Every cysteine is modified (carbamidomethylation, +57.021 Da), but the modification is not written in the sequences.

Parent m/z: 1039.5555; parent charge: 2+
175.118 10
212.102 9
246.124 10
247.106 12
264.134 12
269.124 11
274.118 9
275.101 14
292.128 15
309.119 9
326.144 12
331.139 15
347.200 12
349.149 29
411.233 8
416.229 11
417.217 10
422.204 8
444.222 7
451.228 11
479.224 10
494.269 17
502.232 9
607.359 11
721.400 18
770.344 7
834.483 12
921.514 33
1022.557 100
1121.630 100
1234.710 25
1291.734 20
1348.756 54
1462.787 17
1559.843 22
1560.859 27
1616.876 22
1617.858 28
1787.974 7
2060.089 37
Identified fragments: 175.118: y1 | 347.200: y3 | 494.269: y4 | 607.359: y5 | 721.400: y6 | 834.483: y7 | 921.514: y8 | 1022.557: y9 | 1121.630: y10 | 1234.710: y11 | 1291.734: y12 | 1348.756: y13 | 1462.787: y14 | 1559.843: y15 | 1616.876: y16 | 292.128: b2 | 349.149: b3 | 274.118: b2-H2O | 275.101: b2-NH3 | 331.139: b3-H2O | 444.222: b4-H2O | 502.232: b5-NH3 | 770.344: b8-NH3 | 264.134: a2 | 212.102: int. PN | 269.124: int. GPN | 326.144: int. GPNG | 1560.859: y15+i
Assignment: QYGLGPNGGIVTSLNLFATR (prob. 99%)
Modifications: none; Calculated mass: 2077.0956 Da; Error: +0.4 ppm; Intensity explained: 80%; Neutral mass: 2077.096 Da; Order not shown by the fragments: Q1-Y2, A18-T19

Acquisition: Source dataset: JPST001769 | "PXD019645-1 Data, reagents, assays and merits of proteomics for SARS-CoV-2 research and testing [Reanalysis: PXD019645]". The proteins were cleaved with trypsin. Instrument of acquisition: Orbitrap Fusion Lumos.